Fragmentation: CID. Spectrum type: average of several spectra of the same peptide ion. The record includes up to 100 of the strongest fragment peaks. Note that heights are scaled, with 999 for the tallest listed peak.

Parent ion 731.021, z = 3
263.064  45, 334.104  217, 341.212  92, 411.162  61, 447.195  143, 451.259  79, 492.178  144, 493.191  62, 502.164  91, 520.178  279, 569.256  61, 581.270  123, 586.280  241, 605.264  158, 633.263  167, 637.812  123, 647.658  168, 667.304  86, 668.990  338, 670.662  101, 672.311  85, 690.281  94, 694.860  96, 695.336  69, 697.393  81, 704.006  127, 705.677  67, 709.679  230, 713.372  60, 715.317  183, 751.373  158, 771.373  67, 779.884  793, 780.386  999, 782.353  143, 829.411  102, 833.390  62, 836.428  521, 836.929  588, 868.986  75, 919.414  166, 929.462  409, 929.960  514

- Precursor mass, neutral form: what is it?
  That works out to 2190.041 Da: (m/z − 1.00728) × 3.

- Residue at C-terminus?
  Arginine (R).

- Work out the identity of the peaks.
  y_3 = 451.259, y_6 = 782.353, y_7 = 919.414, y_9²⁺ = 581.270, y_10²⁺ = 637.812, y_12²⁺ = 751.373, y_13²⁺ = 779.884, y_14²⁺ = 836.428, y_15²⁺ = 929.462, y_16³⁺ = 668.990, b_3 = 334.104, b_4 = 520.178, b_5 = 633.263, b_6 = 690.281, y_13-NH3²⁺ = 771.373, b_4-H2O = 502.164, b_5-CH4SO = 569.256, a_4 = 492.178, a_5 = 605.264, precursor-CH4SO³⁺ = 709.679, int(DM(ox)) = 263.064, int(NLL) = 341.212, int(M(ox)WL) = 447.195, y_13²⁺ M+1 = 780.386, y_14²⁺ M+1 = 836.929, y_15²⁺ M+1 = 929.960

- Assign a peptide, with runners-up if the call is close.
  ADM(ox)WLGNLLLEHSEDIYR (secure)